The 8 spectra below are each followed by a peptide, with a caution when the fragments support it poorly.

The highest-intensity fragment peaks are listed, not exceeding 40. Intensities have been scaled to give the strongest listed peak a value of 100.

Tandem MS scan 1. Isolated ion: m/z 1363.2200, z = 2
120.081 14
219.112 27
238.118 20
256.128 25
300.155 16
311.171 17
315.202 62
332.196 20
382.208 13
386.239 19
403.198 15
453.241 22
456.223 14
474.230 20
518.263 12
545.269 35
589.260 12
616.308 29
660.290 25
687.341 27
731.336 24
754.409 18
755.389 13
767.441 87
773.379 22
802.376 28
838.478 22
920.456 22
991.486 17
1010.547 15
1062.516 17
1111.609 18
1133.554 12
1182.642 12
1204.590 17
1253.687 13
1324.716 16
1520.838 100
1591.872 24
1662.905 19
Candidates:
1) FLADPSAFVAAAPVAADTTAAPAAAAAPAK (possible, 60%)
2) something unlisted (possible, 40%)
Neutral mass: 2724.425 Da
Labelled peaks: 315.202 y3; 386.239 y4; 767.441 y9; 838.478 y10; 1111.609 y13; 332.196 b3; 238.118 int PSA-18; 256.128 int PSA; 300.155 int LAD; 311.171 int AAAP; 382.208 int PAAAA; 403.198 int PSAF; 120.081 imm. F

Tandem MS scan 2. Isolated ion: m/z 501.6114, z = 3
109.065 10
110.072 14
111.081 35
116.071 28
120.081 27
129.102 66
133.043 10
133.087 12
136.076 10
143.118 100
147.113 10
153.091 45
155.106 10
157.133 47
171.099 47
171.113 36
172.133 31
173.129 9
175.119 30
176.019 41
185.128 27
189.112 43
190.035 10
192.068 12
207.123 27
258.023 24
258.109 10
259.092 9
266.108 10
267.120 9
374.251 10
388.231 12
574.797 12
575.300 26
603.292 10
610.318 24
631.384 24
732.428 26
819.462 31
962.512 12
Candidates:
1) GILAADE[+14.0157]STGSIAKR (likely, 80%)
2) GILAAD[+14.0157]ESTGSIAKR (unlikely, 10%)
The peaks do not settle the modification site.
Protein's organism: Homo sapiens
Neutral mass: 1501.812 Da
Labelled peaks, assuming the first: 175.119 y1; 374.251 y3; 631.384 y6; 732.428 y7; 819.462 y8; 962.512 y9; 574.797 y11(2+); 610.318 y12(2+); 171.113 b2; 143.118 a2; 258.109 int AAD

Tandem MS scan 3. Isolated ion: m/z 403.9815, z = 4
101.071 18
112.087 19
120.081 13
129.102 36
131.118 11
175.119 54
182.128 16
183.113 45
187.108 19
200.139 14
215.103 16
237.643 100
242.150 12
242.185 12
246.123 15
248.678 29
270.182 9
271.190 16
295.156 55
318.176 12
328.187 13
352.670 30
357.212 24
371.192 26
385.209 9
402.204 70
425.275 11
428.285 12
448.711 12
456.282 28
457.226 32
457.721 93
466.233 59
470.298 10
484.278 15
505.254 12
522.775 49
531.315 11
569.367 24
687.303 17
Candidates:
1) LKDVLLQVDDE[+14.0157]RR (likely, 70%)
2) LKDVLLQVDDER[+14.0157]R (unlikely, 15%)
3) something unlisted (unlikely, 15%)
The peaks do not settle the modification site.
Protein's organism: Homo sapiens
Neutral mass: 1611.897 Da
Labelled peaks, assuming the first: 175.119 y1; 237.643 y3(2+); 295.156 y4(2+); 352.670 y5(2+); 402.204 y6(2+); 466.233 y7(2+); 522.775 y8(2+); 242.185 b2; 357.212 b3; 456.282 b4; 569.367 b5; 687.303 y5-17; 457.226 y7-18(2+); 457.721 y7-17(2+); 428.285 a4; 187.108 int DV-28; 215.103 int DV; 242.150 int LQ; 328.187 int DVL; 101.071 imm. Q; 112.087 imm. R-17

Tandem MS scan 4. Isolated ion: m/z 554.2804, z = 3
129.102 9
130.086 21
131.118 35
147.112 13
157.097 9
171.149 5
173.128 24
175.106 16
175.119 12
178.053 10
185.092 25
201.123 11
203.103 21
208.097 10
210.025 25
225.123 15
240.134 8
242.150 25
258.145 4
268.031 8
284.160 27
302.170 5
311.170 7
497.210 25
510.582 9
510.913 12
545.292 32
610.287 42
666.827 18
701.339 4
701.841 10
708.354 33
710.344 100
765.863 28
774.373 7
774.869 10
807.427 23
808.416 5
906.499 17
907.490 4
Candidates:
1) LQSIGTENTE[+14.0157]ENRR (unlikely, 10%)
2) LQSIGTENTEE[+14.0157]NRR (unlikely, 10%)
3) LQSIGTE[+14.0157]NTEENRR (unlikely, 10%)
4) something unlisted (likely, 70%)
The peaks do not settle the modification site.
Neutral mass: 1659.819 Da
Labelled peaks, assuming the first: 175.119 y1; 610.287 y10(2+); 666.827 y11(2+); 710.344 y12(2+); 774.373 y13(2+); 242.150 b2; 701.339 y12-18(2+); 765.863 y13-17(2+); 225.123 b2-17; 311.170 b3-18; 240.134 int SIG-18; 258.145 int SIG; 774.869 y13(2+) iso1

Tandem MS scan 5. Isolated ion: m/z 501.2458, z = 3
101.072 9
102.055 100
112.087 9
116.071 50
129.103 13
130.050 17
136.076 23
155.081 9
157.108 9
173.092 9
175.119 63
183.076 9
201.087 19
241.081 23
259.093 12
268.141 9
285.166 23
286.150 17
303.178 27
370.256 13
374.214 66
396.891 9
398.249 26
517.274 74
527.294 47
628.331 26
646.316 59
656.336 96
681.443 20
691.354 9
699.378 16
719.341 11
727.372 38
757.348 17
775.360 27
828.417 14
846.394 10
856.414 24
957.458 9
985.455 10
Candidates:
1) RQLEEAEEE[+14.0157]AQR (probable, 90%)
Chemical formula: C60H100N20O25
Backbone bonds with an ion: 10 of 11
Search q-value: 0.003
Protein's organism: Homo sapiens
Neutral mass: 1500.716 Da
Labelled peaks: 175.119 y1; 303.178 y2; 374.214 y3; 517.274 y4; 646.316 y5; 775.360 y6; 846.394 y7; 285.166 b2; 398.249 b3; 527.294 b4; 656.336 b5; 727.372 b6; 856.414 b7; 985.455 b8; 157.108 y1-18; 286.150 y2-17; 757.348 y6-18; 268.141 b2-17; 370.256 a3; 699.378 a6; 828.417 a7; 957.458 a8; 173.092 int EA-28; 183.076 int EA-18; 201.087 int EA; 241.081 int EE-18; 259.093 int EE; 101.072 imm. Q; 102.055 imm. E; 112.087 imm. R-17

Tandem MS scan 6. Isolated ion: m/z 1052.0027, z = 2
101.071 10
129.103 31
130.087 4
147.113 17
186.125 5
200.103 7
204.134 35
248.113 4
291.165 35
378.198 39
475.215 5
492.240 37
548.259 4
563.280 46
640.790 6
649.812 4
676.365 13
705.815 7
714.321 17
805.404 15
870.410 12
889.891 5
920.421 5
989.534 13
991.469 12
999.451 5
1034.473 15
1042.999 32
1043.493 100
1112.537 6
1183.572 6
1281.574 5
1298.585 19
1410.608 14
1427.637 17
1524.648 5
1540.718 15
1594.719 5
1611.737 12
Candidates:
1) QAQQE[+14.0157]RDELADEIANSSGK (possible, 50%)
2) QAQQERD[+14.0157]ELADEIANSSGK (unlikely, 15%)
3) QAQQER[+14.0157]DELADEIANSSGK (unlikely, 10%)
4) QAQQERDE[+14.0157]LADEIANSSGK (unlikely, 10%)
5) something unlisted (unlikely, 15%)
The peaks do not settle the modification site.
Protein's organism: Homo sapiens
Neutral mass: 2101.991 Da
Labelled peaks, assuming the first: 147.113 y1; 204.134 y2; 291.165 y3; 378.198 y4; 492.240 y5; 563.280 y6; 676.365 y7; 805.404 y8; 920.421 y9; 991.469 y10; 200.103 b2; 870.410 b7; 999.451 b8; 1112.537 b9; 1183.572 b10; 1298.585 b11; 649.812 b11(2+); 1427.637 b12; 714.321 b12(2+); 1540.718 b13; 1611.737 b14; 129.103 y1-18; 130.087 y1-17; 186.125 y2-18; 475.215 y5-17; 548.259 b9-17(2+); 1281.574 b11-17; 640.790 b11-18(2+); 1410.608 b12-17; 705.815 b12-17(2+); 1594.719 b14-17; 101.071 a1; 1042.999 parent-18(2+); 1043.493 parent-17(2+)

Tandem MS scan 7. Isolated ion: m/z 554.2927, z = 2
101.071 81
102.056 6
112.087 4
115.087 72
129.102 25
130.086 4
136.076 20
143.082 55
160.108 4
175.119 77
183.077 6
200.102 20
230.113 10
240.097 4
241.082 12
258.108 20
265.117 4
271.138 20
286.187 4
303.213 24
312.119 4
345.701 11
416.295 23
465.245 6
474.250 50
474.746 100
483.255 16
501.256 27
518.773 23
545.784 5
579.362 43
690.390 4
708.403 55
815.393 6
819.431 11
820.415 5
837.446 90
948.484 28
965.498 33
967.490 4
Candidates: unknown
Neutral mass: 1106.571 Da

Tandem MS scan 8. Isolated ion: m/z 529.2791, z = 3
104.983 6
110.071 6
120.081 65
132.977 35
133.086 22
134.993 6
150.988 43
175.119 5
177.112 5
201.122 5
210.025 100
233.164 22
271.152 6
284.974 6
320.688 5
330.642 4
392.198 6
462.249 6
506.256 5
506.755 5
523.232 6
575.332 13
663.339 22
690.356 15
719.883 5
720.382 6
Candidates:
1) FLNRHDLDLIC[+71.0371]R (likely, 75%)
2) something unlisted (unlikely, 25%)
Neutral mass: 1584.815 Da
Labelled peaks: 175.119 y1; 462.249 y3; 575.332 y4; 690.356 y5; 663.339 y10(2+); 719.883 y11(2+); 392.198 b6(2+); 506.256 b8(2+); 233.164 a2; 110.071 imm. H; 120.081 imm. F; 506.755 b8(2+) iso1; 720.382 y11(2+) iso1

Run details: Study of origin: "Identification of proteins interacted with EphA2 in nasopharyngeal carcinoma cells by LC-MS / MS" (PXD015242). Material from Homo sapiens was analysed. NP-40 lysates of 5-8F cells; anti-EphA2 co-immunoprecipitation with Protein G-Sepharose; SDS-PAGE with Coomassie staining; gel bands excised and in-gel trypsin digested; nanoLC-MS/MS on Q Exactive; Mascot search against Swiss-Prot human. The proteins had been digested by trypsin. Precursors were fragmented using HCD; instrument: Q Exactive.